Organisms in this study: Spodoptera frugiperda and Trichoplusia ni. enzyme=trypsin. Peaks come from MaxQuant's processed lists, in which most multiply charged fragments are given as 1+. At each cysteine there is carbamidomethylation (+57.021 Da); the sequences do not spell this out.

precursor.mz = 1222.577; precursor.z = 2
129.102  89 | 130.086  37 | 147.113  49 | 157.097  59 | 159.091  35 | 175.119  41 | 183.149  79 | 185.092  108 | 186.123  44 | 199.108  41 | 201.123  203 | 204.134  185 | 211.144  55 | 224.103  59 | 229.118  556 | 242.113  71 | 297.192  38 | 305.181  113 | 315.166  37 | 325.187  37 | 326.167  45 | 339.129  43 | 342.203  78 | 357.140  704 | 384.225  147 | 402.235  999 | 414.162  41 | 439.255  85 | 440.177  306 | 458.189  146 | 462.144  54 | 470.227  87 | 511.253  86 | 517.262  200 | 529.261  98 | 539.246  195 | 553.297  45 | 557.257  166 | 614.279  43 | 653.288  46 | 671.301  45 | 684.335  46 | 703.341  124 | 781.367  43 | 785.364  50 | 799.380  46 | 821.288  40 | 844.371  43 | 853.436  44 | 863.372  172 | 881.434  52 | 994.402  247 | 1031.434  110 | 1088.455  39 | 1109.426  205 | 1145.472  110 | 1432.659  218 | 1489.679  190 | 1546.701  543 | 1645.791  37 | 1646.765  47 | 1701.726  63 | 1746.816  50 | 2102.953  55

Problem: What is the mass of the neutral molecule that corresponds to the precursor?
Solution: The value is 2443.139 Da, the product of (m/z − 1.00728) and 2.

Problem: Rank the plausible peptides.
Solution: VELPSGDTVGGPILDMCWDPTGK
Confidence in the match: secure

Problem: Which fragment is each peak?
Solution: 129.10 [y1-H2O+], 130.09 [y1-NH3+], 147.11 [y1+], 157.10 [VG internal], 159.09 [Imm-W], 183.15 [LP-CO internal], 185.09 [PS internal], 186.12 [y2-H2O+], 199.11 [PT internal], 201.12 [a2+], 204.13 [y2+], 211.14 [LP internal], 224.10 [PSG-H2O internal], 229.12 [b2+], 242.11 [PSG internal], 305.18 [y3+], 315.17 [TVGG internal], 325.19 [GGPI internal], 342.20 [b3+], 357.14 [PSGD internal], 384.23 [y4-H2O+], 402.24 [y4+], 439.26 [b4+], 458.19 [PSGDT internal], 462.14 [CWD internal], 517.26 [y5+], 557.26 [PSGDTV internal], 703.34 [y6+], 781.37 [b8-H2O+], 799.38 [b8+], 863.37 [y7+], 1432.66 [y12+], 1489.68 [y13+], 1546.70 [y14+], 1746.82 [y16+], 2102.95 [y20+]

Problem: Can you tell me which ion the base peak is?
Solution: The m/z 402.235 peak is y4+, meaning the last 4 residues (PTGK), charge 1+.

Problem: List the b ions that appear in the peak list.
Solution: b2, b3, b4 and b8.

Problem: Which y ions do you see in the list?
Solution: y1, y2, y3, y4, y5, y6, y7, y12, y13, y14, y16 and y20.

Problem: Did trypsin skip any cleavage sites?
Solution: Count: 0.